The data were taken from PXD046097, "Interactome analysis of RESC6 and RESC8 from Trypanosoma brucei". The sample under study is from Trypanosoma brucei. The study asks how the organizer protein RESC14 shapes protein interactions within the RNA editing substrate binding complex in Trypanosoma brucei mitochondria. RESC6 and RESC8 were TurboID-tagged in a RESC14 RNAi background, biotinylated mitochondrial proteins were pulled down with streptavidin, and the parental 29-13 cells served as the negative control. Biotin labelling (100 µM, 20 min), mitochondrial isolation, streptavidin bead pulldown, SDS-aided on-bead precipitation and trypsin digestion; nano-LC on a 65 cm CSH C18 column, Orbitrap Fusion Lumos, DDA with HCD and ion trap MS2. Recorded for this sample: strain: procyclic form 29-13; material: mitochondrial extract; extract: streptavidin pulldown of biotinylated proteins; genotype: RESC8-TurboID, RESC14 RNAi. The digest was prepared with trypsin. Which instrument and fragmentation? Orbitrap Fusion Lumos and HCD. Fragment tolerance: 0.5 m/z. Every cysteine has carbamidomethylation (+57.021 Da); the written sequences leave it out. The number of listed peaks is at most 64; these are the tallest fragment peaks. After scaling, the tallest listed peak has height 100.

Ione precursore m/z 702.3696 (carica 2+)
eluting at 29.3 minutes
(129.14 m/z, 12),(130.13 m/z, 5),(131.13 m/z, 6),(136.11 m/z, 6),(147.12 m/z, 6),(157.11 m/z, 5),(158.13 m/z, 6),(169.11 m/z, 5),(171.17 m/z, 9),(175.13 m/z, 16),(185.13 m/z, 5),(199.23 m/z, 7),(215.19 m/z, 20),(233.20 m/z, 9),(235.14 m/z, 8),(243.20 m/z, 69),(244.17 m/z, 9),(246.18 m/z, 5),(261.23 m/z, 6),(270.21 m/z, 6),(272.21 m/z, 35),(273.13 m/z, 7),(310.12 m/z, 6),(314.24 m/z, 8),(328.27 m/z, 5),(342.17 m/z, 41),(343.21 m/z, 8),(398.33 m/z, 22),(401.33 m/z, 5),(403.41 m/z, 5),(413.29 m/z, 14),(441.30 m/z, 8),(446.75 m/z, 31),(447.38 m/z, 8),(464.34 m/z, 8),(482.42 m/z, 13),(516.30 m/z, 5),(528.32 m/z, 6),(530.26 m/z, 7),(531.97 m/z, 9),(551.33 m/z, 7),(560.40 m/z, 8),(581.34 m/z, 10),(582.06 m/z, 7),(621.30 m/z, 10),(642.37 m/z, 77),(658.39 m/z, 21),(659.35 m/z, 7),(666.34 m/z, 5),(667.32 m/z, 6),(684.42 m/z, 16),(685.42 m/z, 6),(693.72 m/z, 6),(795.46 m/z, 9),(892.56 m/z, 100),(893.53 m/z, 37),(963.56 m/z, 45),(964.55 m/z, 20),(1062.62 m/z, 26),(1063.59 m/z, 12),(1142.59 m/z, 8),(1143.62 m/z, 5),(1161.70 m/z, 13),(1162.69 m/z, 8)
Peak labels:
| m/z | ion |
|---|---|
| 175.13 | y1 |
| 272.21 | y2 |
| 401.33 | y3 |
| 530.26 | y4 |
| 658.39 | y5 |
| 795.46 | y6 |
| 398.33 | y6(2+) |
| 892.56 | y7 |
| 446.75 | y7(2+) |
| 963.56 | y8 |
| 482.42 | y8(2+) |
| 1062.62 | y9 |
| 531.97 | y9(2+) |
| 1161.70 | y10 |
| 581.34 | y10(2+) |
| 243.20 | b2 |
| 342.17 | b3 |
| 441.30 | b4 |
| 157.11 | y1-H2O |
| 158.13 | y1-NH3 |
| 215.19 | a2 |
| 314.24 | a3 |
| 413.29 | a4 |
| 659.35 | y5 M+1 |
| 893.53 | y7 M+1 |
| 964.55 | y8 M+1 |
| 1063.59 | y9 M+1 |
| 1162.69 | y10 M+1 |
Ranked matches:
1. LEVVAPHQEEPR 99%
Formula: C61H98N18O20
Calculated mass: 1402.7205 Da
Precursor mass error: +3.0 ppm
Bond coverage: 10 of 11
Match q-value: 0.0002
Species: Trypanosoma brucei
Neutral mass: 1402.725 Da